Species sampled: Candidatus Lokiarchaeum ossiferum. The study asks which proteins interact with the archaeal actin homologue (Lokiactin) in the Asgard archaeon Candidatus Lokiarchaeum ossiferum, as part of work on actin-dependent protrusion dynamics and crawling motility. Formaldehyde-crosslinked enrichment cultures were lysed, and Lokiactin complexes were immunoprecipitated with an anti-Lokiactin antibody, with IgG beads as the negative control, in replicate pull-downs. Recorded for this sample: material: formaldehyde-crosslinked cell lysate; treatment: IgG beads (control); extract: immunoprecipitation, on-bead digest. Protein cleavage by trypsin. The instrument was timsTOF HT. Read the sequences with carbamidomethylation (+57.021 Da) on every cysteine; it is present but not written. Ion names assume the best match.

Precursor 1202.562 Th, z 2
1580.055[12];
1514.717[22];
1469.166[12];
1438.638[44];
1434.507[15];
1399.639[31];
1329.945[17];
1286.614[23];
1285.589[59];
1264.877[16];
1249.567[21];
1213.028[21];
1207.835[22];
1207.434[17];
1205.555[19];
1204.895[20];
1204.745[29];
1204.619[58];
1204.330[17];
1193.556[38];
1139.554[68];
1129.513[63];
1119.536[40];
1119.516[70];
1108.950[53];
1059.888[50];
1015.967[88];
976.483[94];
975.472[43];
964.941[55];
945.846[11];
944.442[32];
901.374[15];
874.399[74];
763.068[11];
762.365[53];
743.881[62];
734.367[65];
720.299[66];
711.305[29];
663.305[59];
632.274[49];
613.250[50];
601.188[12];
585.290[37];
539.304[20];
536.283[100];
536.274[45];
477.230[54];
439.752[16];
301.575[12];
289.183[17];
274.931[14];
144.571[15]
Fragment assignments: b4 477.23; y4 536.28; a7 734.37; b7 762.37; y8 975.47; b10 1119.52; prec-H2O++ 1193.56; y10 1285.59
First choice: FVETGDIEDIFYNTSHPYTR (very likely, 90%)
Modifications: none
Chemical formula: C109H154N26O36
Theoretical neutral mass: 2403.1019 Da
Share of listed intensity explained: 23%
Backbone bonds with an ion: 5 of 19
From protein: Glucose import ATP-binding protein GlcV (NEF87_000727, A0ABY6HNI6)
Position in protein: 248-267
Taxon: Candidatus Lokiarchaeum
Neutral mass: 2403.109 Da